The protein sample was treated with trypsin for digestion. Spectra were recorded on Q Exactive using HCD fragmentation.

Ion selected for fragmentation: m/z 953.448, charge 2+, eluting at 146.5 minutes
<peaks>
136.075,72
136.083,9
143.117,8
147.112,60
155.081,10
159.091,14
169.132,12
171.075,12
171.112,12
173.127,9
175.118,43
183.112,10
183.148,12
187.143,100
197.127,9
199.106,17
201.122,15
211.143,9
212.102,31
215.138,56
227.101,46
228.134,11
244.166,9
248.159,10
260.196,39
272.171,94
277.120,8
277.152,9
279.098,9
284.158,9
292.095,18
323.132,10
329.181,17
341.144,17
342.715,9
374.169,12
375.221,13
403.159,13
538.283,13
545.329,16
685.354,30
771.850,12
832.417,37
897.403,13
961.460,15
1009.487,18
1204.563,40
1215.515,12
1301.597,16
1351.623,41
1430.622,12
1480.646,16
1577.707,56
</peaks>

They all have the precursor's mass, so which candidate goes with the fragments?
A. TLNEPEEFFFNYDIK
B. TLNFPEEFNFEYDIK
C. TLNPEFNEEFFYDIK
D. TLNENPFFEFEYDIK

C fits best. Matches (b and y ions) = 8 for A, 9 for B, 13 for C and 7 for D.

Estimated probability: 99%
Peak annotations: 147.112 [y1], 260.196 [y2], 375.221 [y3], 538.283 [y4], 685.354 [y5], 832.417 [y6], 961.460 [y7], 1204.563 [y9], 1351.623 [y10], 1480.646 [y11], 1577.707 [y12], 215.138 [b2], 329.181 [b3], 197.127 [b2-H2O], 187.143 [a2], 199.106 [internal PE-CO], 212.102 [internal NP], 227.101 [internal PE], 228.134 [internal LN], 279.098 [internal YD], 323.132 [internal NPE-H2O], 341.144 [internal NPE], 374.169 [internal PEF], 136.075 [Y immonium]